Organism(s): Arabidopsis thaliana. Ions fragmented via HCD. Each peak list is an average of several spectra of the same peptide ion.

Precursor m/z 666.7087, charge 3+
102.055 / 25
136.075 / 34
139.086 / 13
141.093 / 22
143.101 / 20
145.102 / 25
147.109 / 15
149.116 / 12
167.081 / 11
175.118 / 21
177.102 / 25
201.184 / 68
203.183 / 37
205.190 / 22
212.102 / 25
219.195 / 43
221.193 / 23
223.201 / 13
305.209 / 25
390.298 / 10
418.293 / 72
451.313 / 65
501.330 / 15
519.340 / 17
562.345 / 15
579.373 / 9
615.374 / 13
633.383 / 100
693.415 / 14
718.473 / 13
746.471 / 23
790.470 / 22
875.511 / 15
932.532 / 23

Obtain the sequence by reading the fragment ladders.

Taking the precursor at m/z 666.7087 with its charge of 3+, we get a neutral mass of 1997.104 Da.

y series, read from the C-terminus, starting from water plus a proton (19.018):
y1 451.313: +432.295 = K(+304.21)
y2 579.373: +128.060 = Q
y3 693.415: +114.042 = N
y4 790.470: +97.055 = P
What remains between the final y ion and the whole peptide (MH+)? 1207.64 = a stretch of undetermined residues

b ladder, read from the N-terminal end, beginning with a proton (1.007):
b1 418.293: +417.286 = L/I with the terminal +304.21
b2 519.340: +101.047 = T
b3 633.383: +114.043 = N
b4 746.471: +113.088 = L/I
b5 875.511: +129.040 = E
b6 932.532: +57.021 = G

Between the cleavages of b 932.532 and y 790.470, by the precursor mass: 276.12 = a mass that would fit E + F

So far the sequence reads [iTRAQ8plex]-LTNLEG[gap 276.12]PNQK[iTRAQ8plex], with masses in place of the unread parts. L is written for L/I.

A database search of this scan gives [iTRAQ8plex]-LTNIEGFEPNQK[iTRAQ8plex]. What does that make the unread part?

276.12 = FE (calculated 276.111)
Whole peptide: calculated 1997.104 Da, measured 1997.104.

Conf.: 99%
Identified fragments: 102.055 imm. E; 212.102 int(PN); 305.209 intact tag; 390.298 a1+; 418.293 b1+; 451.313 y1+; 501.330 b2-H2O+; 519.340 b2+; 562.345 y2-NH3+; 579.373 y2+; 615.374 b3-H2O+; 633.383 b3+; 693.415 y3+; 718.473 a4+; 746.471 b4+; 790.470 y4+; 875.511 b5+; 932.532 b6+